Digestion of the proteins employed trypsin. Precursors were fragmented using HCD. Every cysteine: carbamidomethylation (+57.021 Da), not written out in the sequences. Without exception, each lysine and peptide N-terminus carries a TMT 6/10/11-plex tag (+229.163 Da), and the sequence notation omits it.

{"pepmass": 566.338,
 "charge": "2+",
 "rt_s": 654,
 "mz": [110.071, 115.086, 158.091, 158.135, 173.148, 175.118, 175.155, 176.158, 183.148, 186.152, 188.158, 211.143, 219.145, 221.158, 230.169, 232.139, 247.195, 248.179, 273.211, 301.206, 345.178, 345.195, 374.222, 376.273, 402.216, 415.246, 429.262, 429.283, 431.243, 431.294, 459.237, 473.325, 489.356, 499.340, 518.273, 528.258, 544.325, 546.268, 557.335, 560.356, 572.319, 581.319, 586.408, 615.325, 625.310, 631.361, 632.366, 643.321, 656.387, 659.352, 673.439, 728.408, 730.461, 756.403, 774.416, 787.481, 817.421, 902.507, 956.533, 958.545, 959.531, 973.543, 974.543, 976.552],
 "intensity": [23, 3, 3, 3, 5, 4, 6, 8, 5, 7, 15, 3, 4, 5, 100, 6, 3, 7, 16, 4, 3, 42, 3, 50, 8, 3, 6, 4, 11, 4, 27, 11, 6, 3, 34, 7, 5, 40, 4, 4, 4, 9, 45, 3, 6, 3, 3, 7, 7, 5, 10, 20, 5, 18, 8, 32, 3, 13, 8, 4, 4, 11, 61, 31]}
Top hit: DGGSPIK [0.99]
Matched intensity: 58%
Precursor neutral mass: 1130.661 Da
Ion assignments:
| m/z | ion |
|---|---|
| 376.273 | y1 |
| 489.356 | y2 |
| 586.408 | y3 |
| 673.439 | y4 |
| 730.461 | y5 |
| 787.481 | y6 |
| 345.195 | b1 |
| 402.216 | b2 |
| 459.237 | b3 |
| 546.268 | b4 |
| 643.321 | b5 |
| 756.403 | b6 |
| 528.258 | b4-H2O |
| 625.310 | b5-H2O |
| 374.222 | a2 |
| 431.243 | a3 |
| 518.273 | a4 |
| 615.325 | a5 |
| 728.408 | a6 |
| 557.335 | prec-H2O(2+) |
| 230.169 | tag ion |